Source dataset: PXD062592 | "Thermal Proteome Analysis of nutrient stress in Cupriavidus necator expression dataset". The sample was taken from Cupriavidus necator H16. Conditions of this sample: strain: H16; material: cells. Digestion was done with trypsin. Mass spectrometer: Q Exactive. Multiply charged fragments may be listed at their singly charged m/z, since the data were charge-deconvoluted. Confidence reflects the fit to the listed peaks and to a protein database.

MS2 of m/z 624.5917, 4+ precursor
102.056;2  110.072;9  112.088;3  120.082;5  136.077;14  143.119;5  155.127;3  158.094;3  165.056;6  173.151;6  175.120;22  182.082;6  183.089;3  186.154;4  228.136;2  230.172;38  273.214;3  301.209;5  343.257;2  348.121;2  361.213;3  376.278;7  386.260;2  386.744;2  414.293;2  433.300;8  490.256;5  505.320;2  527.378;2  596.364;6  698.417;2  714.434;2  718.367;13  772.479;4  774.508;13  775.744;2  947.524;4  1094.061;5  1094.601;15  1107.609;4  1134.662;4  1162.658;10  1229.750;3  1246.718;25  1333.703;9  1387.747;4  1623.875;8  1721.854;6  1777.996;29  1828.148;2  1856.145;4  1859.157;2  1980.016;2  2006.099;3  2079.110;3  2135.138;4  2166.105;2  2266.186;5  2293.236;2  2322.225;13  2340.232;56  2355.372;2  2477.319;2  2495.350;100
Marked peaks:
- y1 +R, 175.120
- y4 +K[TMT6plex]LE, 774.508
- y7 +SMD, 1107.609
- y9 +PE, 1333.703
- y11 +SK[TMT6plex], 1777.996
- y13 +ID, 2006.099
- y14 +E, 2135.138
- b1 +[TMT6plex]-M, 361.213
- b2 +E, 490.256
- b4 +ID, 718.367
- b6 +SK[TMT6plex], 1162.658
- b11, 1721.854
- b12 +K[TMT6plex], 2079.110
- y1-NH3, 158.094
- a6, 1134.662
- precursor, 2495.350
- int(ESM), 348.121
- imm. E, 102.056
- imm. R-NH3, 112.088
- intact tag, 230.172
Peptide call: [TMT6plex]-MEIDSK[TMT6plex]PESMDK[TMT6plex]LER, probability 0.99
Modifications: a TMT 6/10/11-plex tag on the N-terminus, a TMT 6/10/11-plex tag on K6 and a TMT 6/10/11-plex tag on K12; Elemental formula: C98[13C]12H186N23[15N]3O34S2; Calculated mass: 2494.3380 Da; Error: -0.1 ppm; Intensity explained: 51%; Bond coverage: 8 of 14; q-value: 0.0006; Protein's organism: Cupriavidus necator; Precursor neutral mass: 2494.338 Da; Residues whose order the peaks leave open: I3-D4, S5-K6, P7-E8, S9-D11, L13-E14